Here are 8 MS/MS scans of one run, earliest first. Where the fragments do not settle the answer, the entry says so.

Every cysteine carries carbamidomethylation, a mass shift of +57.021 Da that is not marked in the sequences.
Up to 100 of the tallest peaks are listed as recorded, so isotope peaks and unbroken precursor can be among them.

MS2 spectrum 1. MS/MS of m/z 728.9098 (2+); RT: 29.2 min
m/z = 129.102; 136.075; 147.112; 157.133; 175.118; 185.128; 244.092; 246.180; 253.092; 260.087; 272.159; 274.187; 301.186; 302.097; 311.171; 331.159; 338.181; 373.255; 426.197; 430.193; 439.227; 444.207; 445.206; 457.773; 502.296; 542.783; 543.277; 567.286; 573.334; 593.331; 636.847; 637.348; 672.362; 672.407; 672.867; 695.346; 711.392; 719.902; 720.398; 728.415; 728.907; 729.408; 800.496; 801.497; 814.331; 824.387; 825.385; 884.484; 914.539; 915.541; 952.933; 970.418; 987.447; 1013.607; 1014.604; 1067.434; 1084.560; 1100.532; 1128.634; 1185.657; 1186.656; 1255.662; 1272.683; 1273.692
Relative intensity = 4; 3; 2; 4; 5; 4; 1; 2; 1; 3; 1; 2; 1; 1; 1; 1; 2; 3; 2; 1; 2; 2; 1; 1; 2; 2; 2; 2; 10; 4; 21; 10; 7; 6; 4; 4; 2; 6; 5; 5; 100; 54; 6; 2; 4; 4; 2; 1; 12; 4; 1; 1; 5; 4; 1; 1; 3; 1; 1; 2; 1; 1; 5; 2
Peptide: LASGDVNKVAEVVR
Match probability: 0.99
Alternative assignments: nothing close
Chemical formula: C62H109N19O21; Precursor neutral mass: 1455.805 Da; Residues whose order the peaks leave open: none
Peaks accounted for: {"175.118": "y1", "274.187": "y2", "373.255": "y3", "502.296": "y4", "573.334": "y5", "672.407": "y6", "800.496": "y7", "914.539": "y8", "457.773": "y8^2", "1013.607": "y9", "1128.634": "y10", "1185.657": "y11", "593.331": "y11^2", "1272.683": "y12", "636.847": "y12^2", "672.362": "y13^2", "185.128": "b2", "272.159": "b3", "444.207": "b5", "543.277": "b6", "884.484": "b9", "1084.560": "b11", "542.783": "b11^2", "1255.662": "y12-17", "311.171": "b4-18", "426.197": "b5-18", "157.133": "a2", "719.902": "parent-18^2", "728.907": "parent^2", "260.087": "internal SGD", "445.206": "b5 iso1", "637.348": "y12^2 iso1", "672.867": "y13^2 iso1", "720.398": "parent-18^2 iso1", "729.408": "parent^2 iso1", "801.497": "y7 iso1", "915.541": "y8 iso1", "1014.604": "y9 iso1", "1186.656": "y11 iso1", "1273.692": "y12 iso1"}
Likely also present: VCSHLGCPSSLYEQQTYR (3+), giving y2 338.181, y3 439.227, y4 567.286, y5 695.346, b7 814.331, y6 824.387, y7 987.447, y8 1100.532

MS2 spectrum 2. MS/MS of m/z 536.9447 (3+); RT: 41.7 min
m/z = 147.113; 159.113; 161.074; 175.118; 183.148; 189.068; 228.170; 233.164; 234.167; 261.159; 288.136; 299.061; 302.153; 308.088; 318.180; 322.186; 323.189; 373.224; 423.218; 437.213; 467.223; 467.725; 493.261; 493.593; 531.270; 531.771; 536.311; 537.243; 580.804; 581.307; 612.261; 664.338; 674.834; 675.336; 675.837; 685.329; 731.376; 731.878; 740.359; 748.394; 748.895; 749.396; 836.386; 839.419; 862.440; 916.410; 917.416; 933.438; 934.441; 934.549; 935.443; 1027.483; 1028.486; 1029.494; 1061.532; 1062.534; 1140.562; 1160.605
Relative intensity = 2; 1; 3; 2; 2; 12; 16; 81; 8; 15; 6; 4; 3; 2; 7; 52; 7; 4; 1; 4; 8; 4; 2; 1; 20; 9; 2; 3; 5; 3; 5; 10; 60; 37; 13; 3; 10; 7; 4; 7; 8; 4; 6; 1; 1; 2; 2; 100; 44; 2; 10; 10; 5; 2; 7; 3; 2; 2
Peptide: FLGMVKPGDQVDFR
Match probability: 0.99
Alternative assignments: nothing close
Chemical formula: C73H113N19O20S; Precursor neutral mass: 1607.812 Da; Residues whose order the peaks leave open: G8-D9, Q10-V11
Peaks accounted for: {"175.118": "y1", "322.186": "y2", "437.213": "y3", "664.338": "y5", "836.386": "y7", "933.438": "y8", "467.223": "y8^2", "1061.532": "y9", "531.270": "y9^2", "1160.605": "y10", "580.804": "y10^2", "674.834": "y12^2", "731.376": "y13^2", "261.159": "b2", "318.180": "b3", "916.410": "y8-17", "233.164": "a2", "161.074": "internal GM-28", "189.068": "internal GM", "228.170": "internal VK", "288.136": "internal GMV", "302.153": "internal LGM", "612.261": "internal PGDQVD", "234.167": "a2 iso1", "323.189": "y2 iso1", "467.725": "y8^2 iso1", "531.771": "y9^2 iso1", "581.307": "y10^2 iso1", "675.336": "y12^2 iso1", "675.837": "y12^2 iso2", "731.878": "y13^2 iso1", "917.416": "y8-17 iso1", "934.441": "y8 iso1", "935.443": "y8 iso2", "1062.534": "y9 iso1"}

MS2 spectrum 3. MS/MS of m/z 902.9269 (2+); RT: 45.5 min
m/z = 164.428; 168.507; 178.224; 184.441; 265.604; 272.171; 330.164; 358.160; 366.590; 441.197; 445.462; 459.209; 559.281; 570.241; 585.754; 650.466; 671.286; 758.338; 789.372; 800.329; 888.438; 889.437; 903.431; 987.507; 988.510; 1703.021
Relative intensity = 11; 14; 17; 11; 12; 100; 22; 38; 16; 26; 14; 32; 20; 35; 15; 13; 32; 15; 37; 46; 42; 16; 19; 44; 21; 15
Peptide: [+42.0106]-TDVTETEVVTESAEPR
Match probability: 0.90
Alternative assignments: nothing close
Chemical formula: C74H121N19O33; Precursor neutral mass: 1803.839 Da; Residues whose order the peaks leave open: T1-V3, E5-E7, T10-E11, S12-E14, P15-R16
Peaks accounted for: {"272.171": "y2", "559.281": "y5", "789.372": "y7", "888.438": "y8", "987.507": "y9", "358.160": "b3", "459.209": "b4", "441.197": "b4-18", "570.241": "b5-18", "671.286": "b6-18", "800.329": "b7-18", "330.164": "a3", "889.437": "y8 iso1", "988.510": "y9 iso1"}

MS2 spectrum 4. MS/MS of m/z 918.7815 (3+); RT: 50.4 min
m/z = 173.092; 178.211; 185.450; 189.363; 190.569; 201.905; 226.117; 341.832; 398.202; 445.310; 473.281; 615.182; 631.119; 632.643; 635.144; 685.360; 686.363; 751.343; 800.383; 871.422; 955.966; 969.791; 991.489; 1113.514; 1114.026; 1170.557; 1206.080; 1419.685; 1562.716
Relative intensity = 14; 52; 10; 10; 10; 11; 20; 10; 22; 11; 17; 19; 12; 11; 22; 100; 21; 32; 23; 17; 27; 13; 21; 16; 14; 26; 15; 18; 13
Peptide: ATATAIDEAGGVAHAYGLDVADPDAVQR
Match probability: 0.90
Alternative assignments: nothing close
Chemical formula: C117H184N34O43; Precursor neutral mass: 2753.323 Da; Residues whose order the peaks leave open: A1-T2, A3-I6, D7-E8, G10-V20, P23-D24, A25-R28
Peaks accounted for: {"473.281": "y4", "685.360": "y6", "800.383": "y7", "871.422": "y8", "955.966": "y19^2", "991.489": "y20^2", "1113.514": "y22^2", "173.092": "b2", "226.117": "b3-18", "398.202": "b5-18", "686.363": "y6 iso1", "1114.026": "y22^2 iso1"}

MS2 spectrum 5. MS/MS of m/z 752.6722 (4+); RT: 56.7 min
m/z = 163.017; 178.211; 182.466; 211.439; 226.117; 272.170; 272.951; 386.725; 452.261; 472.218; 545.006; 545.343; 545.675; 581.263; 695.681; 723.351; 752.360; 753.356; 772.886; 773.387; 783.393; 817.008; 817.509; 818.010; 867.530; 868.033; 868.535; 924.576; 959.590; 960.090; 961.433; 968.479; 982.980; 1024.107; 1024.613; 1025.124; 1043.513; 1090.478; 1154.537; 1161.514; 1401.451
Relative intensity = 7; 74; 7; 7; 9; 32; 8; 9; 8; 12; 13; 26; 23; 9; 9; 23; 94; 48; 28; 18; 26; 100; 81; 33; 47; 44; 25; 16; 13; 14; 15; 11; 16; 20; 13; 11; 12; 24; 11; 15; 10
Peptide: ERMTTQDVEAITPQTLINIRPVVAAIK
Match probability: 0.60
Alternative assignments: nothing close
Precursor neutral mass: 3006.660 Da
Peaks accounted for: {"817.008": "y15^2", "545.006": "y15^3", "867.530": "y16^2", "959.590": "y18^2", "1024.107": "y19^2", "961.433": "b8", "1090.478": "b9", "1161.514": "b10", "581.263": "b10^2", "472.218": "b8-18^2", "226.117": "internal PQ", "817.509": "y15^2 iso1", "818.010": "y15^2 iso2", "868.033": "y16^2 iso1", "868.535": "y16^2 iso2", "960.090": "y18^2 iso1", "1024.613": "y19^2 iso1"}

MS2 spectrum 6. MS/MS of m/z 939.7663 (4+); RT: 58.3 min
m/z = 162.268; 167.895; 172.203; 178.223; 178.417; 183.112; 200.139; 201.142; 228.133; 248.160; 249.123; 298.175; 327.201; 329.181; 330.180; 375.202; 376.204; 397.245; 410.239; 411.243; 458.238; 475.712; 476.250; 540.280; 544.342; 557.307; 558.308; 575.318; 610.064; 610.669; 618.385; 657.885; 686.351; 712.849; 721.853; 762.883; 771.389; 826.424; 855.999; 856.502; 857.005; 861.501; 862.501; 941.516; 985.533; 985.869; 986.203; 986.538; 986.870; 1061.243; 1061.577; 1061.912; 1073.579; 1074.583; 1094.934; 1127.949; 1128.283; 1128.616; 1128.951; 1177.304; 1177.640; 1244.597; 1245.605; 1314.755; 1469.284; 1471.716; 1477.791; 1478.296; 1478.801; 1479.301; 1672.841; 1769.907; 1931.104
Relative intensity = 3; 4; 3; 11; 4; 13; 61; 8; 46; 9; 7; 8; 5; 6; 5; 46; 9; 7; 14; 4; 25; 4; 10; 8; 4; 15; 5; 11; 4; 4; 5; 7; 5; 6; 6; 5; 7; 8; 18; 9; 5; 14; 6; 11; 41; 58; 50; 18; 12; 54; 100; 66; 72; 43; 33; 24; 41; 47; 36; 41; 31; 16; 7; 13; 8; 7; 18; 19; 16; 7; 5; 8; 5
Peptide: NLFTVGAVPEVARPWSSYAPTVVKLPDGSVKLETK
Match probability: 0.90
Alternative assignments: nothing close
Chemical formula: C173H275N43O50; Precursor neutral mass: 3755.036 Da; Residues whose order the peaks leave open: N1-L2, G6-V8, P9-A19, P20-V23, K24-L25, P26-D27, G28-V30, K31-E33, T34-K35
Peaks accounted for: {"248.160": "y2", "618.385": "y5", "861.501": "y8", "1073.579": "y10", "1314.755": "y12", "657.885": "y12^2", "855.999": "y16^2", "1477.791": "y27^2", "985.533": "y27^3", "1061.243": "y30^3", "1127.949": "y32^3", "228.133": "b2", "375.202": "b3", "476.250": "b4", "575.318": "b5", "1469.284": "y27-17^2", "458.238": "b4-18", "557.307": "b5-18", "686.351": "b7-17", "200.139": "a2", "249.123": "internal FT", "298.175": "internal PTV", "327.201": "internal VGAV", "329.181": "internal TVGA", "397.245": "internal PTVV", "201.142": "a2 iso1", "376.204": "b3 iso1", "558.308": "b5-18 iso1", "856.502": "y16^2 iso1", "857.005": "y16^2 iso2", "862.501": "y8 iso1", "985.869": "y27^3 iso1", "986.203": "y27^3 iso2", "986.538": "y27^3 iso3", "1061.577": "y30^3 iso1", "1061.912": "y30^3 iso2", "1074.583": "y10 iso1", "1128.283": "y32^3 iso1", "1128.616": "y32^3 iso2", "1128.951": "y32^3 iso3", "1478.296": "y27^2 iso1", "1478.801": "y27^2 iso2", "1479.301": "y27^2 iso3"}

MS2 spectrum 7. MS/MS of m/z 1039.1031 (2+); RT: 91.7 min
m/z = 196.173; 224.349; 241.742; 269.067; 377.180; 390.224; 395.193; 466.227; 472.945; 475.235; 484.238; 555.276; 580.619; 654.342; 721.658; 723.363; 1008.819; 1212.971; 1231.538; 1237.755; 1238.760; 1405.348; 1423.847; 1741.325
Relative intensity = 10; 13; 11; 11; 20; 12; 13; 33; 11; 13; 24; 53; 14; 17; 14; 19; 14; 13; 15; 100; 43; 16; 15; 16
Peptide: [-17.0265]-QLTSAAVSVPGVLLTQIAAVR
Match probability: 0.60
Alternative assignments: nothing close
Precursor neutral mass: 2076.192 Da
Peaks accounted for: {"1237.755": "y12", "1423.847": "y14", "484.238": "b5", "555.276": "b6", "654.342": "b7", "395.193": "b4-18", "466.227": "b5-18", "723.363": "b8-18", "1238.760": "y12 iso1"}

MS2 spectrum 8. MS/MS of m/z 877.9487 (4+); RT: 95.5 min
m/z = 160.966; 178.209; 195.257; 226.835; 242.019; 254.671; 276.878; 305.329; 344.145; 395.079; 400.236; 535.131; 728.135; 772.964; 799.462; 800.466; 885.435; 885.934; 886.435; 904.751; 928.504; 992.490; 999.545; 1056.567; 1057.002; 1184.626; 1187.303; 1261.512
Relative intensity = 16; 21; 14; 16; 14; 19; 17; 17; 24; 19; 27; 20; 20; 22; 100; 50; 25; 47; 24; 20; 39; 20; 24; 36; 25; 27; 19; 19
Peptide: VDEPVGELLDRFEQAAVDEVLGAGAEPVEVLSR
Match probability: 0.90
Alternative assignments: nothing close
Chemical formula: C153H246N40O54; Precursor neutral mass: 3507.766 Da; Residues whose order the peaks leave open: V1-E3, P4-A16, V17-D18, V20-L21, G22-A23, P27-R33
Peaks accounted for: {"799.462": "y7", "400.236": "y7^2", "928.504": "y8", "999.545": "y9", "1056.567": "y10", "1184.626": "y12", "344.145": "b3", "885.435": "b16^2", "992.490": "b18^2", "1057.002": "b19^2", "800.466": "y7 iso1", "885.934": "b16^2 iso1", "886.435": "b16^2 iso2"}

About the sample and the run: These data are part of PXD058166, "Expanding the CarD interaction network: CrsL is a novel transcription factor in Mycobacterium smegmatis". Sample from Mycolicibacterium smegmatis. The protein sample was treated with trypsin for digestion. Instrument = Orbitrap Fusion Lumos; fragmentation = HCD.